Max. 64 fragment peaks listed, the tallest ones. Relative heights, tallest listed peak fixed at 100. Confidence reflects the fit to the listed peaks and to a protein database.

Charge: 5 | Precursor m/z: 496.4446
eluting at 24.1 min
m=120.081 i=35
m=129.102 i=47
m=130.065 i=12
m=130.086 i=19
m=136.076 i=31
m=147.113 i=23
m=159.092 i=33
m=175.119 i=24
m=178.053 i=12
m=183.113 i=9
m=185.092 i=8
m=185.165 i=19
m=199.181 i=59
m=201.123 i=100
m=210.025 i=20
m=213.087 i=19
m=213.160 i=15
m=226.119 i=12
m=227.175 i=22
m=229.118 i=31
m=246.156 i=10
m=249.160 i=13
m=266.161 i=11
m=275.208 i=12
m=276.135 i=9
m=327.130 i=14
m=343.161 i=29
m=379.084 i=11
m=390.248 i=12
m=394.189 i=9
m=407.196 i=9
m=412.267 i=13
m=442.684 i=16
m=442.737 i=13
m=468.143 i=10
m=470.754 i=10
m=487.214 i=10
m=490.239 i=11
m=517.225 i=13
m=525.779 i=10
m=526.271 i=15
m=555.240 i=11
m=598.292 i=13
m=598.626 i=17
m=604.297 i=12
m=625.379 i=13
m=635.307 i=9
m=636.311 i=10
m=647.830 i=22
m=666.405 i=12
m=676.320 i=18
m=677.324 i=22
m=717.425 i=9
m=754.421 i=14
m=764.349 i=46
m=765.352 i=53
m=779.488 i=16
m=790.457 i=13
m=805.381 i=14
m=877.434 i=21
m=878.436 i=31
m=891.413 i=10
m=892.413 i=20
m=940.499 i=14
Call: DLNPDIGTDKDPEQWENVHKK
Estimated confidence: very high
Competing matches: none in contention
Chemical formula: C107H164N30O38
Error: +1.7 ppm
Matched intensity: 37%
Backbone bonds with an ion: 12 of 20
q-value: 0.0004
Taxon: Homo sapiens
Neutral mass: 2477.187 Da
Matched peaks:
m=120.081 i=35 (?)
m=129.102 i=47 (y_1-H2O)
m=130.065 i=12 (?)
m=130.086 i=19 (y_1-NH3)
m=136.076 i=31 (?)
m=147.113 i=23 (y_1)
m=159.092 i=33 (immonium W)
m=175.119 i=24 (?)
m=178.053 i=12 (?)
m=183.113 i=9 (?)
m=185.092 i=8 (?)
m=185.165 i=19 (?)
m=199.181 i=59 (?)
m=201.123 i=100 (a_2)
m=210.025 i=20 (?)
m=213.087 i=19 (?)
m=213.160 i=15 (?)
m=226.119 i=12 (?)
m=227.175 i=22 (?)
m=229.118 i=31 (b_2)
m=246.156 i=10 (?)
m=249.160 i=13 (?)
m=266.161 i=11 (?)
m=275.208 i=12 (y_2)
m=276.135 i=9 (?)
m=327.130 i=14 (int(NPD))
m=343.161 i=29 (b_3)
m=379.084 i=11 (?)
m=390.248 i=12 (?)
m=394.189 i=9 (?)
m=407.196 i=9 (?)
m=412.267 i=13 (y_3)
m=442.684 i=16 (?)
m=442.737 i=13 (?)
m=468.143 i=10 (?)
m=470.754 i=10 (y_7 2+)
m=487.214 i=10 (?)
m=490.239 i=11 (?)
m=517.225 i=13 (?)
m=525.779 i=10 (y_8-H2O 2+)
m=526.271 i=15 (y_8-NH3 2+)
m=555.240 i=11 (b_5)
m=598.292 i=13 (?)
m=598.626 i=17 (?)
m=604.297 i=12 (y_15 3+)
m=625.379 i=13 (y_5)
m=635.307 i=9 (?)
m=636.311 i=10 (?)
m=647.830 i=22 (y_10 2+)
m=666.405 i=12 (?)
m=676.320 i=18 (?)
m=677.324 i=22 (?)
m=717.425 i=9 (?)
m=754.421 i=14 (y_6)
m=764.349 i=46 (?)
m=765.352 i=53 (?)
m=779.488 i=16 (?)
m=790.457 i=13 (?)
m=805.381 i=14 (?)
m=877.434 i=21 (y_14 2+)
m=878.436 i=31 (?)
m=891.413 i=10 (?)
m=892.413 i=20 (?)
m=940.499 i=14 (y_7)

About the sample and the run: Species of origin: Homo sapiens. Experimental condition: material: oocyte (single cell); time: metaphase II; treatment: in vitro maturation. Enzymatic digestion was performed using trypsin. Instrument = Q Exactive HF; fragmentation = HCD.